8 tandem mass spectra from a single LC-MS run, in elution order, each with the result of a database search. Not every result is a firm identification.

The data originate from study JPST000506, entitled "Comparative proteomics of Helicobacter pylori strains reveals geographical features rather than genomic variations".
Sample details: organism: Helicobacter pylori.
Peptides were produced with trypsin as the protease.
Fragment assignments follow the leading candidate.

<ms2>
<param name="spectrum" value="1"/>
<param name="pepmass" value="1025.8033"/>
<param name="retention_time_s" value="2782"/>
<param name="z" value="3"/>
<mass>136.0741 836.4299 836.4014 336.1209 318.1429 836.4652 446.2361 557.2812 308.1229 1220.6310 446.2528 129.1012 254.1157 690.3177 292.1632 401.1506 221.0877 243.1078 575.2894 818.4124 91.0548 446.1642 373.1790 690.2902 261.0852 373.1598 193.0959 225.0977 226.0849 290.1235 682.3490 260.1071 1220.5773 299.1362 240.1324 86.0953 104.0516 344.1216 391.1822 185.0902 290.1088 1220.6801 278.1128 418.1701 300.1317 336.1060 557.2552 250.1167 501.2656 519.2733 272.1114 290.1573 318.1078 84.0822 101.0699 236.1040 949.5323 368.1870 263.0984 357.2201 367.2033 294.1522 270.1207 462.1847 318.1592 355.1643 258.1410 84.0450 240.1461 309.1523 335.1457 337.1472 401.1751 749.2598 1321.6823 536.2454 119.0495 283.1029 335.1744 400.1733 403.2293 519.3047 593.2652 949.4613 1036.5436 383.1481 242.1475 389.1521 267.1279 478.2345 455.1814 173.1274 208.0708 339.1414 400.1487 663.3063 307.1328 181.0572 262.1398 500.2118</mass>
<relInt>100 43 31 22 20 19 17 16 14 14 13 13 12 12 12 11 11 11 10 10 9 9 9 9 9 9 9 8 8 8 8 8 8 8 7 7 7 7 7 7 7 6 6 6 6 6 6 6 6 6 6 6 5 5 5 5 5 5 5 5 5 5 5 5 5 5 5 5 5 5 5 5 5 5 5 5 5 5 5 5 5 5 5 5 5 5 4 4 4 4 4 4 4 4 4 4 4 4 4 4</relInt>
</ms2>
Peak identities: immonium E-H2O 84.0450, immonium K-NH3 84.0822, immonium L/I 86.0953, immonium Q 101.0699, immonium M 104.0516, y1-H2O 129.1012, immonium Y 136.0741, y2 262.1398, internal QNG 300.1317, a3 308.1229, b3-H2O 318.1078, b3 336.1209, y3-H2O 373.1790, y3 391.1822, internal GYKE 478.2345, y4-H2O 501.2656, y4 519.2733, internal PGYKE 575.2894, y5 682.3490, internal PGYKED 690.3177, b7-NH3 749.2598, y7-H2O 818.4124, y7 836.4014, y9 1036.5436, y11 1220.6310, y12 1321.6823
Top hit: DGYMQNGYYGSLQNYTPSSLPGYKEDK [90%]

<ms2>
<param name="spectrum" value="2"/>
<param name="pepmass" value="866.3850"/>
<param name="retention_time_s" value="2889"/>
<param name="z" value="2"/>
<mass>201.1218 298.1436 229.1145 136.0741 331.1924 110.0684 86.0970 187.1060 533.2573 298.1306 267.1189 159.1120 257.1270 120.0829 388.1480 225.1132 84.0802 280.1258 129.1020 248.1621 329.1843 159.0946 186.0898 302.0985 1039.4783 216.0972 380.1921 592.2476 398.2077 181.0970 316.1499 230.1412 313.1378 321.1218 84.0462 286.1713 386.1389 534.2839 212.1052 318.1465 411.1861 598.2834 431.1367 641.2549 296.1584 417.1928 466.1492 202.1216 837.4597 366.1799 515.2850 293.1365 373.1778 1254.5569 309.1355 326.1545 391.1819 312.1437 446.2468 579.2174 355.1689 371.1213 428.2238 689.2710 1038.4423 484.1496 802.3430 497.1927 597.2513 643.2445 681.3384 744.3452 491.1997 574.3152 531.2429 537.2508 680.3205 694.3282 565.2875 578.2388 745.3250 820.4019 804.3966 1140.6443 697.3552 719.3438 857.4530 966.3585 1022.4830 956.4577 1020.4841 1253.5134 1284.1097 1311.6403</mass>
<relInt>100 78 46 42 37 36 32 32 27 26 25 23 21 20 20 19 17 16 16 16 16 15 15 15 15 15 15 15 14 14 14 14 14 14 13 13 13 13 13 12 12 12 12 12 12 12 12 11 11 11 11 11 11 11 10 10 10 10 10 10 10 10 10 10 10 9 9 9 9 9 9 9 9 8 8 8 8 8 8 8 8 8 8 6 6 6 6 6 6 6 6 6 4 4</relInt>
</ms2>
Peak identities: immonium K-NH3 84.0802, immonium L/I 86.0970, immonium F 120.0829, y1-H2O 129.1020, immonium W 159.0946, a2 201.1218, b2 229.1145, y2 248.1621, b3-H2O 298.1436, b3 316.1499, y5-CH4SO 533.2573, y5 597.2513, y6-CH4SO 680.3205, b8 802.3430, y9-CH4SO 1038.4423
Top hit: DLSVNTGDWFSDM[Oxidation]TK [90%]

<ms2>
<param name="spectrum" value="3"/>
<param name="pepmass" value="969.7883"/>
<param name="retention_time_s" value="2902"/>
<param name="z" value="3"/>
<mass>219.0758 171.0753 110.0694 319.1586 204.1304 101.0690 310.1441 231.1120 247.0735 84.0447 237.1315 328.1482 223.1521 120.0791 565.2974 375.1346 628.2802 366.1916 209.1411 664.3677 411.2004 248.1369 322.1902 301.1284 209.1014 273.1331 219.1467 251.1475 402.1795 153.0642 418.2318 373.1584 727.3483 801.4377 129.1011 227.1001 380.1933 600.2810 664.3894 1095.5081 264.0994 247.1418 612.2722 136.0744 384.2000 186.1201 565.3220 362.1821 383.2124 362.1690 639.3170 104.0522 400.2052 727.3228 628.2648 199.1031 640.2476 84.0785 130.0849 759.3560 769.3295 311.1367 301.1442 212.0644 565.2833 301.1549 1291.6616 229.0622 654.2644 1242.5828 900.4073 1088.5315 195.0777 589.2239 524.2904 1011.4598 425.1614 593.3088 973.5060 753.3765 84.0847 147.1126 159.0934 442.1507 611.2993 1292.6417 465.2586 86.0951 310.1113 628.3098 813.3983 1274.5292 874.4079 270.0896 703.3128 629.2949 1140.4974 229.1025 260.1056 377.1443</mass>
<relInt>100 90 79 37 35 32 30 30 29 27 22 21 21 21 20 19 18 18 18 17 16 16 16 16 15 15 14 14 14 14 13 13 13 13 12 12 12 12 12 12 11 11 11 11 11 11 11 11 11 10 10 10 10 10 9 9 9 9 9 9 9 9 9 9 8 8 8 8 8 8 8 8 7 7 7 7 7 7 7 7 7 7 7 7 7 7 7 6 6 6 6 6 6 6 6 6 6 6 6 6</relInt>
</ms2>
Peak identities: immonium E-H2O 84.0447, immonium L/I 86.0951, immonium M 104.0522, immonium H 110.0694, immonium F 120.0791, y1-H2O 129.1011, y1-NH3 130.0849, immonium Y 136.0744, y1 147.1126, y2 204.1304, a2 219.0758, b2-H2O 229.0622, b2 247.0735, y3-H2O 301.1549, y3 319.1586, internal PET 328.1482, internal FVD 362.1690, internal HIE-H2O 362.1821, b3 375.1346, internal FND 377.1443, internal HIE 380.1933, internal HVF 384.2000, internal TYH 402.1795, internal TTAH 411.2004, y4 418.2318, y5 565.2974, y6 664.3677, y7 801.4377, b11 1274.5292
Top hit: DMQFNDTTAHIEVNPETYHVFVDGK [90%]

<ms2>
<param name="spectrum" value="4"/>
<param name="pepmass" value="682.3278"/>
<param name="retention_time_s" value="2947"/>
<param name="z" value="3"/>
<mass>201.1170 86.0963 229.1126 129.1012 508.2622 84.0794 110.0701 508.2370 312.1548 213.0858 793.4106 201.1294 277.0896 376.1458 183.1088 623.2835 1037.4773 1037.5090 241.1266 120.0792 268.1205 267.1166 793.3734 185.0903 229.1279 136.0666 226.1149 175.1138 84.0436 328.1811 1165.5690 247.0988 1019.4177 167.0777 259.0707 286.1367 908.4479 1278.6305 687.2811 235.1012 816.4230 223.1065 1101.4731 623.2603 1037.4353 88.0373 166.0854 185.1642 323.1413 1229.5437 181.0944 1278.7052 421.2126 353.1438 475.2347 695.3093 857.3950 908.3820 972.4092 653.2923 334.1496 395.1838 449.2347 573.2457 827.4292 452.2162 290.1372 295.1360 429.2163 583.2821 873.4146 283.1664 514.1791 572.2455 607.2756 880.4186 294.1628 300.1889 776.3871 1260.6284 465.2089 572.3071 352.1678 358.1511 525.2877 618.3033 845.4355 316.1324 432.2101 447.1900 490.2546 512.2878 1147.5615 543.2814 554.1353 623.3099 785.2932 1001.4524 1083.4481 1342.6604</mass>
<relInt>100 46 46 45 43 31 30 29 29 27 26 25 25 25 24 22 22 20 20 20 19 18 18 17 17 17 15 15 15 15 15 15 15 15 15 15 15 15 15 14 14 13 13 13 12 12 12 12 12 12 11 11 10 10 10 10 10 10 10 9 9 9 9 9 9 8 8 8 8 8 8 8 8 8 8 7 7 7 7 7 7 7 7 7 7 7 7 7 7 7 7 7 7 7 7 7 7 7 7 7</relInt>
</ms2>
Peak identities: immonium E-H2O 84.0436, immonium L/I 86.0963, a3 300.1889, b3 328.1811, y4 572.2455, y5-CH4SO 623.2835, b11^2 623.3099, y5 687.2811, b7 816.4230, y7 857.3950, y8 972.4092, y9-H2O 1083.4481, y9 1101.4731, y10 1229.5437, y11 1342.6604
Top hit: DLVM[Oxidation]EVIKEDGIDSYM[Oxidation]R [90%]

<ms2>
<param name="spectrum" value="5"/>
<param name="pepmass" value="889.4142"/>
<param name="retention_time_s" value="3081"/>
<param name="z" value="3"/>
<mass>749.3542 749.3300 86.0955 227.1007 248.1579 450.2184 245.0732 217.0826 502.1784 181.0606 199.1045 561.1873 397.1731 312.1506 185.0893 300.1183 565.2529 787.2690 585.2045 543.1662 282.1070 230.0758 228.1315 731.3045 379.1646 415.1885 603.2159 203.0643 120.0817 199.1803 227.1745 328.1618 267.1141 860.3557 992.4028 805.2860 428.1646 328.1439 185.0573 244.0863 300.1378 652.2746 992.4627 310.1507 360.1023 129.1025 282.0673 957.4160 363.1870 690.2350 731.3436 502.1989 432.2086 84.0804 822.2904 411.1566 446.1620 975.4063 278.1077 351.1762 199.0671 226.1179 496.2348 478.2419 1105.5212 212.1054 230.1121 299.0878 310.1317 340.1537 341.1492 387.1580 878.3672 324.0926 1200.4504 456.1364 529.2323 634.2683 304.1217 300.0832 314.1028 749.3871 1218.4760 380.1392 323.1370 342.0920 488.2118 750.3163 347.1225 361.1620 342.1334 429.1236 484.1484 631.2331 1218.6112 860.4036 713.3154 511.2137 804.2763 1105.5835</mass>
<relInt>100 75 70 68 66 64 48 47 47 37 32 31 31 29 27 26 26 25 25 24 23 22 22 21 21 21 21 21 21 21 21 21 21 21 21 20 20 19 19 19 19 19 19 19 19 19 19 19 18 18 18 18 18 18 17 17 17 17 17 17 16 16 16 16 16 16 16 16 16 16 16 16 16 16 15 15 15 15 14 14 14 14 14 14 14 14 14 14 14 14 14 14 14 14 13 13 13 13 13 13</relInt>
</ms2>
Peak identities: immonium K-NH3 84.0804, immonium L/I 86.0955, immonium F 120.0817, y1-H2O 129.1025, a2 217.0826, b2 245.0732, y2 248.1579, internal PSD-H2O 282.1070, internal PSD 300.1183, b3-NH3 342.0920, y3 363.1870, y4-H2O 432.2086, y4 450.2184, b4-H2O 456.1364, internal FNPE 488.2118, internal PSDSD 502.1784, b5-H2O 543.1662, b5 561.1873, y5 565.2529, y6-H2O 634.2683, y6 652.2746, b6-H2O 690.2350, y7 749.3300, b7-H2O 804.2763, b7 822.2904, y8-H2O 860.3557, y8 878.3672, y9-NH3 975.4063, y9 992.4028, y10 1105.5212, b11-H2O 1218.4760
Top hit: DENDSFNPETSVILLNEPSDSDTK [98%]

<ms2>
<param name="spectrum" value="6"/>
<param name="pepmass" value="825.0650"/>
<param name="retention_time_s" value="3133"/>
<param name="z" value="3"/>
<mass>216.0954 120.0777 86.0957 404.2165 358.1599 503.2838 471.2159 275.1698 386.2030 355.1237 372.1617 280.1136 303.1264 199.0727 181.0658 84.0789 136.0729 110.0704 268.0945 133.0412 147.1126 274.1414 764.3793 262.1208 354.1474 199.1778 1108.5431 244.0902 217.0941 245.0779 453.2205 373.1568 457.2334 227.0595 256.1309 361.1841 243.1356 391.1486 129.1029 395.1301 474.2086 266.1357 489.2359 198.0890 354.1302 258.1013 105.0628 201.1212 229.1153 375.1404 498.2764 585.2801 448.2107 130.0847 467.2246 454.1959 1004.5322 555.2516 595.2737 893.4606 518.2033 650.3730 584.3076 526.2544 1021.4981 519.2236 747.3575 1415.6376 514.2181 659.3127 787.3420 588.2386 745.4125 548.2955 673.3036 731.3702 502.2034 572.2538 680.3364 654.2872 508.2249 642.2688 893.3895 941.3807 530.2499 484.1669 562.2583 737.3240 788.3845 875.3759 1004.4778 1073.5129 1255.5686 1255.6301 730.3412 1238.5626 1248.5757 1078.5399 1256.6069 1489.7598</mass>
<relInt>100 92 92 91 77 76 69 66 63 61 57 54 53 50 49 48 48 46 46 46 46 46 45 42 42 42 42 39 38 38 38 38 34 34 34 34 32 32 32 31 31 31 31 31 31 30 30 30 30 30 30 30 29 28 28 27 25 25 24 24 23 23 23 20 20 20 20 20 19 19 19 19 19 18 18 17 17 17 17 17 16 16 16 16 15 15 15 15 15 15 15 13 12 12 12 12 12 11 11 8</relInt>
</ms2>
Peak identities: immonium L/I 86.0957, y1-H2O 129.1029, y1-NH3 130.0847, y1 147.1126, b2-H2O 198.0890, b2-NH3 199.0727, y2-NH3 201.1212, b2 216.0954, y5-H2O^2 243.1356, internal SSV-H2O 256.1309, internal SSV 274.1414, y3 275.1698, b3 303.1264, internal IED 358.1599, y4-H2O 386.2030, y4 404.2165, internal IEDV 457.2334, b5-H2O 471.2159, b5 489.2359, y5 503.2838, internal QENF 519.2236, b6-H2O 584.3076, b6-NH3 585.2801, y7-NH3 747.3575, y7 764.3793, y9-NH3 1004.4778, y9 1021.4981, y10 1108.5431, y11-NH3 1238.5626, y12 1415.6376
Top hit: SQSSVIIEDVC[Carbamidomethyl]FSQENFVEGAK [99%]

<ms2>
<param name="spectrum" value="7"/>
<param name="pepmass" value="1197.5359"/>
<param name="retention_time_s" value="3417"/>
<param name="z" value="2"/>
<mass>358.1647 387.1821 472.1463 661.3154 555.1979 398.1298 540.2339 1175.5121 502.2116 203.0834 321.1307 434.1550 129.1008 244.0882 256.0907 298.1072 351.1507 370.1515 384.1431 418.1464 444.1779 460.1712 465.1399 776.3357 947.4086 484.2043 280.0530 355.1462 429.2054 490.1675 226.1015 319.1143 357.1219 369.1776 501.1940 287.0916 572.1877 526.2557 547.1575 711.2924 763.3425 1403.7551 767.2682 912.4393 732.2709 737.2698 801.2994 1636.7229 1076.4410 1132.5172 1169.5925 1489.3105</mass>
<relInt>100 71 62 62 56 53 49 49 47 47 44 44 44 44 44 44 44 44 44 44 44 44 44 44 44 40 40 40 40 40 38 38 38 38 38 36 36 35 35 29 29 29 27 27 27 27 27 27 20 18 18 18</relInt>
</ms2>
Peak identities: y1-H2O 129.1008, y3-H2O 387.1821, b4 418.1464, y4-NH3 502.2116, b5-H2O 547.1575, y6 661.3154, b7-NH3 732.2709, y7 776.3357, y9 947.4086, y10 1076.4410, y11 1175.5121
Top hit: MDGNM[Oxidation]AILEDIVEGNDAANEEK [70%]; M[Oxidation]DGNMAILEDIVEGNDAANEEK [20%]
Same sequence; the site is what is uncertain.

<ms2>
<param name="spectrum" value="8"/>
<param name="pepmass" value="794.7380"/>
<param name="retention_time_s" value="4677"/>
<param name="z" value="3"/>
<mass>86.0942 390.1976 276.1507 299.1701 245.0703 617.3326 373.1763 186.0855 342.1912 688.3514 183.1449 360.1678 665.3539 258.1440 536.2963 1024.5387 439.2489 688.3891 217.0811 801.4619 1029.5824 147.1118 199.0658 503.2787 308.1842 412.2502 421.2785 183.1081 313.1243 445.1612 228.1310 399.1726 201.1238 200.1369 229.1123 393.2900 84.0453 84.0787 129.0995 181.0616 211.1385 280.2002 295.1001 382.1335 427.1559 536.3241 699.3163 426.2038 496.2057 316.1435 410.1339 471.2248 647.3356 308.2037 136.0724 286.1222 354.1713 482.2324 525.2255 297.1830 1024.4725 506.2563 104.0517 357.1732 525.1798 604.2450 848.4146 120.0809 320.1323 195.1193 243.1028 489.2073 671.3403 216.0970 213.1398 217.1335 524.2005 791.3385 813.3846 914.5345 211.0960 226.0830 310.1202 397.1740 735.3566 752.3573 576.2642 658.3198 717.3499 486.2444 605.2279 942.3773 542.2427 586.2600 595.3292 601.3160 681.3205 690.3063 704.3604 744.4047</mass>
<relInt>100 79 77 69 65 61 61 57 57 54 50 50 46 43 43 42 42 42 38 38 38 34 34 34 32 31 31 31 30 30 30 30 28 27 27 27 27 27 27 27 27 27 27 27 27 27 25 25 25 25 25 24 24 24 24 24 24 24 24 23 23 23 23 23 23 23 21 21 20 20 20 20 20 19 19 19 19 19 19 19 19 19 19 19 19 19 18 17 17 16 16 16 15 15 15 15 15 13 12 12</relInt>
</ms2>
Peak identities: immonium E-H2O 84.0453, immonium L/I 86.0942, immonium M 104.0517, y1 147.1118, b2 217.0811, y2-H2O 258.1440, y2 276.1507, internal LAN 299.1701, internal INE 357.1732, y3-NH3 373.1763, y3 390.1976, internal PPLI 421.2785, b4-H2O 427.1559, b4 445.1612, y4 503.2787, b5-H2O 524.2005, y5 617.3326, y6-NH3 671.3403, y6 688.3514, b7 752.3573, y7 801.4619, b8-NH3 848.4146, y8 914.5345
Top hit: ESNNPPLIDEMLDLLANINEK [99%]